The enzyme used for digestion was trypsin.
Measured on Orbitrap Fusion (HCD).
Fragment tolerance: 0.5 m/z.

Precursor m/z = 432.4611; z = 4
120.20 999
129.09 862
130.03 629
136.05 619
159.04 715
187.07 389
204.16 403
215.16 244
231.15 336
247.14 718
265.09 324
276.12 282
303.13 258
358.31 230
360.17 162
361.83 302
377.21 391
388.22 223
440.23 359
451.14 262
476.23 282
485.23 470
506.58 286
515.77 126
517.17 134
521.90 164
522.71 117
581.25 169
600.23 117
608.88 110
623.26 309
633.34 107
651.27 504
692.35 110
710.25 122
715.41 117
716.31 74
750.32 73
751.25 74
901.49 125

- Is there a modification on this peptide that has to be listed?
  No reportable modification.

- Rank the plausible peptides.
  EYFAWEGEFKHVGK
Certainty: 99%

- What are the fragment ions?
  120.20 is imm. F; 129.09 is y1-H2O; 136.05 is imm. Y; 159.04 is imm. W; 204.16 is y2; 265.09 is a2; 303.13 is y3; 358.31 is y6 2+; 440.23 is y4 or b3; 451.14 is y8 2+; 515.77 is y9 2+; 608.88 is y10 2+; 715.41 is y6; 901.49 is y8

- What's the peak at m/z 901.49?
  What appears at m/z 901.49 is y8, namely the last 8 residues (GEFKHVGK), charge 1+.

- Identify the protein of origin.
  Elongation factor 1-gamma-B (eef1g-b, Q91375), residues 415 to 428; the same sequence is also encoded elsewhere (other genes: 3).